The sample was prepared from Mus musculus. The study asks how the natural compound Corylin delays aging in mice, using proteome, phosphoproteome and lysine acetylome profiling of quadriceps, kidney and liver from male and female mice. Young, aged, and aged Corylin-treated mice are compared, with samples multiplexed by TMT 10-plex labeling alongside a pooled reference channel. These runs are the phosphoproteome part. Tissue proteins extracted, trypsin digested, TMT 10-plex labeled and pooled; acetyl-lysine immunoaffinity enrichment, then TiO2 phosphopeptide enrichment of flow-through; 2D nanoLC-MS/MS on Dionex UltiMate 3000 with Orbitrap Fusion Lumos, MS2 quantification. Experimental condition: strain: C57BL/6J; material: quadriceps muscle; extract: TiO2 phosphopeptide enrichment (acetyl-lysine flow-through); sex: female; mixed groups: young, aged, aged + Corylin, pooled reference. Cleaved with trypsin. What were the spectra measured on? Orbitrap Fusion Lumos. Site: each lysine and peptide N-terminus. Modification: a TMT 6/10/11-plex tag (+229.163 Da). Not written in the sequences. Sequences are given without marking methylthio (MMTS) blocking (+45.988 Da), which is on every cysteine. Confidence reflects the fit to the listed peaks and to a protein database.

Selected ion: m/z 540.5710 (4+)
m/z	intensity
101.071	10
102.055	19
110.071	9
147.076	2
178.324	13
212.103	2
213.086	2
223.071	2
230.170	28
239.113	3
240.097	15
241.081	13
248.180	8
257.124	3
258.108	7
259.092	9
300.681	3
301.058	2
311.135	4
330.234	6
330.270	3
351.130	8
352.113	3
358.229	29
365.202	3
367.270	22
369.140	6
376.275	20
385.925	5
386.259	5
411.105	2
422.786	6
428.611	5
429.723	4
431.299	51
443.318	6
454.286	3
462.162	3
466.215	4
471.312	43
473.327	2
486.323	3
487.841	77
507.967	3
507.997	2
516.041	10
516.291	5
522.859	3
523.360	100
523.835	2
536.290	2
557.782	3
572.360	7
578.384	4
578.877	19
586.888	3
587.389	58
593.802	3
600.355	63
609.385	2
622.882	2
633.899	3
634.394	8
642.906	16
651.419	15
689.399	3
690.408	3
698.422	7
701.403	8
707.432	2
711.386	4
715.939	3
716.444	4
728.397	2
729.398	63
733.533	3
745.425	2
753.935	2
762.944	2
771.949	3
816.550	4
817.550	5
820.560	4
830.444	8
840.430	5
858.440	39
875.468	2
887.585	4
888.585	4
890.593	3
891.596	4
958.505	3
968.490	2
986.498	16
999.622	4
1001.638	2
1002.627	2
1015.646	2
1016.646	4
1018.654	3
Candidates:
  QLEEEQQALQKK [99%]
Molecular formula: C86[13C]12H166N21[15N]3O29; Monoisotopic mass: 2158.2566 Da; Error: -0.8 ppm; Matched intensity: 78%; Cleavages seen: 11 of 11; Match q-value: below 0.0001; Protein: Tropomyosin beta chain (Tpm2, P58774); Location: 38-49; Taxon: Mus musculus
Peak assignments: 376.275 (y1) | 733.533 (y2) | 367.270 (y2^2+) | 431.299 (y3^2+) | 487.841 (y4^2+) | 523.360 (y5^2+) | 587.389 (y6^2+) | 651.419 (y7^2+) | 715.939 (y8^2+) | 358.229 (b1) | 471.312 (b2) | 600.355 (b3) | 729.398 (b4) | 858.440 (b5) | 986.498 (b6) | 422.786 (y3-NH3^2+) | 578.877 (y6-NH3^2+) | 642.906 (y7-NH3^2+) | 707.432 (y8-NH3^2+) | 771.949 (y9-NH3^2+) | 454.286 (b2-NH3) | 711.386 (b4-H2O) | 840.430 (b5-H2O) | 968.490 (b6-H2O) | 330.234 (a1) | 443.318 (a2) | 572.360 (a3) | 701.403 (a4) | 830.444 (a5) | 958.505 (a6) | 240.097 (int. EQ-H2O) | 241.081 (int. EE-H2O) | 257.124 (int. QQ) | 258.108 (int. EQ) | 259.092 (int. EE) | 486.323 (int. QK) | 101.071 (Imm-Q) | 102.055 (Imm-E) | 230.170 (intact tag) | 716.444 (y8^2+ iso1)